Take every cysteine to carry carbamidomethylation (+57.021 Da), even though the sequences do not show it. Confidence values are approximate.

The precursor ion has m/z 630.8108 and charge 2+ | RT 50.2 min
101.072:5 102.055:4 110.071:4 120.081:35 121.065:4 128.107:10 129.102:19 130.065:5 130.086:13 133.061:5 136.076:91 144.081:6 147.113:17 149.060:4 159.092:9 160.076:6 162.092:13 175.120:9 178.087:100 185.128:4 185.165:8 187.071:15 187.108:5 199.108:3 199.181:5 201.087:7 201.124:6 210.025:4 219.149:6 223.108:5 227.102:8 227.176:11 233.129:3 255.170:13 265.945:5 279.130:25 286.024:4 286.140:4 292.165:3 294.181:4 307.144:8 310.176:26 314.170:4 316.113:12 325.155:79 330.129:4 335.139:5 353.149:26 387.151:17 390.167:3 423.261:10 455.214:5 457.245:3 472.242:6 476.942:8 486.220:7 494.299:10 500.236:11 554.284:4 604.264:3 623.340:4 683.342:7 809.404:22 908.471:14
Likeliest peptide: (+42.01)-YFVGEEALYK
Posterior probability: 99%
PTMs: acetylation on the N-terminus; Theoretical neutral mass: 1259.6074 Da; Error: -0.3 ppm; Protein's organism: Homo sapiens; Measured neutral mass: 1259.607 Da; Order taken from the database: Y1-F2, G4-E5
Identified fragments:
  147.113 y1
  310.176 y2
  423.261 y3
  494.299 y4
  623.340 y5
  809.404 y7
  908.471 y8
  353.149 b2
  129.102 y1-H2O
  130.086 y1-NH3
  292.165 y2-H2O
  335.139 b2-H2O
  178.087 a1
  325.155 a2
  185.128 internal AL
  187.071 internal GE
  201.087 internal EA
  286.140 internal VGE
  314.170 internal EAL
  316.113 internal GEE
  330.129 internal EEA
  387.151 internal GEEA
  102.055 imm E
  120.081 imm F
  136.076 imm Y

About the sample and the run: The origin of the sample is Homo sapiens. Conditions of this sample: material: ejaculated spermatozoa. Proteolysis: trypsin. Precursor fragmentation: HCD.